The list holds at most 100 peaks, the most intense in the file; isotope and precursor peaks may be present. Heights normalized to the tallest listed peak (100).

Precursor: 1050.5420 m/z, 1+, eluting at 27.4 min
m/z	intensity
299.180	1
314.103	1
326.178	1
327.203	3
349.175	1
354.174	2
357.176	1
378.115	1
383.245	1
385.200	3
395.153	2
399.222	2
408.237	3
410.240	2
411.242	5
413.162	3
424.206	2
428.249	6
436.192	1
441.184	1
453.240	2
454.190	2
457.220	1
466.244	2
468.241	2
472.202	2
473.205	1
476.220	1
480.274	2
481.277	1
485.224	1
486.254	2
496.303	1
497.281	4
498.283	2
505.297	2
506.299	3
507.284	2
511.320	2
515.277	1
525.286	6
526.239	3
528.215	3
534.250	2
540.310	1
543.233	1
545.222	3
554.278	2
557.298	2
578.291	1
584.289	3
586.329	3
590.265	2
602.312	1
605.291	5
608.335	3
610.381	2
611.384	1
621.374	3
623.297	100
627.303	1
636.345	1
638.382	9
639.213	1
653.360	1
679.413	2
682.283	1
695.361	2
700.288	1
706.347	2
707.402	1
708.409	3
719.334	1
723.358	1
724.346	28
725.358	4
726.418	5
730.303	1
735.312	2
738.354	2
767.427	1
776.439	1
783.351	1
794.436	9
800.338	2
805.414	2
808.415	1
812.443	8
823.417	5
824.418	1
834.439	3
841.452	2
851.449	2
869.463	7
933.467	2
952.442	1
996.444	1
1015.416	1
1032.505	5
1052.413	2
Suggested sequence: VQVTPLSSGY
Est. probability: 99%
Elemental formula: C47H75N11O16
Error: -4.4 ppm
Share of listed intensity explained: 60%
Backbone bonds with an ion: 7 of 9
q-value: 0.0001
Protein: Integrator complex subunit 9 (INTS9, Q9NV88)
Protein positions: 209-218
Organism: Homo sapiens
Precursor neutral mass: 1049.535 Da
Order taken from the database: V1-Q2
Matched peaks: {"413.162": "y4", "526.239": "y5", "623.297": "y6", "724.346": "y7", "823.417": "y8", "327.203": "b3", "428.249": "b4", "638.382": "b6", "812.443": "b8", "869.463": "b9", "395.153": "y4-H2O", "605.291": "y6-H2O", "706.347": "y7-H2O", "805.414": "y8-H2O", "933.467": "y9-H2O", "507.284": "b5-H2O", "707.402": "b7-H2O", "794.436": "b8-H2O", "851.449": "b9-H2O", "610.381": "a6", "385.200": "internal PLSS", "399.222": "internal TPLS", "611.384": "a6+i", "725.358": "y7+i", "824.418": "y8+i"}

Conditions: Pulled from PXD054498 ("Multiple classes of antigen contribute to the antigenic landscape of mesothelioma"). The material is from Homo sapiens. Experimental condition: material: pleural effusion cells; clinical group: epithelioid malignant pleural mesothelioma; extract: HLA class I peptides (W6/32 immunoprecipitation). These are peptides measured without any protease digest. The measurements were made on Bruker Daltonics timsTOF series.